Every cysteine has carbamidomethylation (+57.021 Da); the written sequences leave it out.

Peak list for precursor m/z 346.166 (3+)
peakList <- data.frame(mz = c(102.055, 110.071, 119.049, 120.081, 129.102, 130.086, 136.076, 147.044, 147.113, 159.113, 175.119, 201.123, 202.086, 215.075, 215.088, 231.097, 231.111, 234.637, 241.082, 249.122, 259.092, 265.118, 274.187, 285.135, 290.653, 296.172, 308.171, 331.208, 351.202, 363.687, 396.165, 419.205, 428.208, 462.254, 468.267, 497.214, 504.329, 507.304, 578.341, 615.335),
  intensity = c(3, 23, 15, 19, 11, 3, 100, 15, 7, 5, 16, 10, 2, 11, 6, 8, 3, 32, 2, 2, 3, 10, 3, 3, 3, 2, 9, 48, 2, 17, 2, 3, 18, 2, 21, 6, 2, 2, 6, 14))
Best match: YEEFHGVR
Conf.: 0.99
Matched intensity: 75%; Backbone bonds with an ion: 5 of 7; Measured neutral mass: 1035.476 Da; Order not fixed by the main ion series: Y1-E3
Fragment assignments:
imm(E): 102.055
imm(H): 110.071
imm(F): 120.081
imm(Y): 136.076
y1: 175.119
int EE-CO: 231.097
y4(2+): 234.637
int EE-H2O: 241.082
int EE: 259.092
a2: 265.118
y2: 274.187
int FH: 285.135
y5(2+): 308.171
y3: 331.208
y6-H2O(2+): 363.687
y7-H2O(2+): 428.208
y4: 468.267
y5: 615.335

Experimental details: The sample analysed here came from Nautilia sp. PV-1. Sample details: strain: PV-1; material: cells; genome: NZ_CP026530. The digest was prepared with trypsin. The instrument used was Q Exactive HF.